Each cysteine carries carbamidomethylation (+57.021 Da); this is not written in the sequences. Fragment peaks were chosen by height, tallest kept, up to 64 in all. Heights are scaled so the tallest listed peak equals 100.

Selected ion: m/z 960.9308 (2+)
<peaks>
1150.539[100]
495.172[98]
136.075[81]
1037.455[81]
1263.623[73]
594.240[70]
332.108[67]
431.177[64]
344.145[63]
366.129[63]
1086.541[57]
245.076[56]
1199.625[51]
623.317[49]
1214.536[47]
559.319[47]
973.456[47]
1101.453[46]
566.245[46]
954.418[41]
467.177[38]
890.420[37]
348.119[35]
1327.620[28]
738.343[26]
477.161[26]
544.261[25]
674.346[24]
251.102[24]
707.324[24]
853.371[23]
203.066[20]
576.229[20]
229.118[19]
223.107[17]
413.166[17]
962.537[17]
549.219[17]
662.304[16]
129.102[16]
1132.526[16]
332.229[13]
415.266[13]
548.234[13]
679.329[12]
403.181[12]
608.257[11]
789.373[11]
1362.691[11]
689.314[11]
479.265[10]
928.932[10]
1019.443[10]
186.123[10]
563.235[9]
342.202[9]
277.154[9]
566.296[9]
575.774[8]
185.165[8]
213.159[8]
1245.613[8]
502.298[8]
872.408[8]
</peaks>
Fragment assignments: y3 332.23 | y4 479.27 | y5 566.30 | y6 623.32 | y7 738.34 | y8 853.37 | y9 954.42 | y10 1101.45 | y11 1214.54 | y12 1327.62 | b2 251.10 | b3 366.13 | b4 495.17 | b5 594.24 | b6 707.32 | y1-H2O 129.10 | y4-CH4SO 415.27 | y5-CH4SO 502.30 | y6-CH4SO 559.32 | y7-CH4SO 674.35 | y8-CH4SO 789.37 | y9-CH4SO 890.42 | y10-CH4SO 1037.46 | y11-CH4SO 1150.54 | y12-CH4SO 1263.62 | y13-CH4SO 1362.69 | b3-H2O 348.12 | b4-H2O 477.16 | b5-H2O 576.23 | b6-H2O 689.31 | a2 223.11 | a4 467.18 | a5 566.25 | a6 679.33 | precursor-CH4SO²⁺ 928.93 | int. SDE 332.11 | int. EVI 342.20 | int. DEV 344.15 | int. SDEV 431.18 | Imm-Y 136.08
Candidate peptides:
1. YSDEVIIM(ox)TDDGSM(ox)GKK - 0.99
Modified residues: oxidation on M8 and oxidation on M14 | Chemical formula: C79H129N19O32S2 | Precursor mass error: -1.1 ppm | Matched intensity: 76% | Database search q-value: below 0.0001 | Residues whose order the peaks leave open: Y1-S2, G15-K17

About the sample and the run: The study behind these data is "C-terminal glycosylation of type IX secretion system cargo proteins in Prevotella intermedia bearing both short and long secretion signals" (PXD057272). The analysed material came from Prevotella intermedia ATCC 25611 = DSM 20706. Sample conditions: strain: ATCC 25611; medium: brain-heart infusion and tryptic soy broth with hemin, vitamin K and cysteine; time: 24 h growth. Enzymatic digestion was performed using trypsin. The mass spectrometer was Orbitrap Fusion Lumos.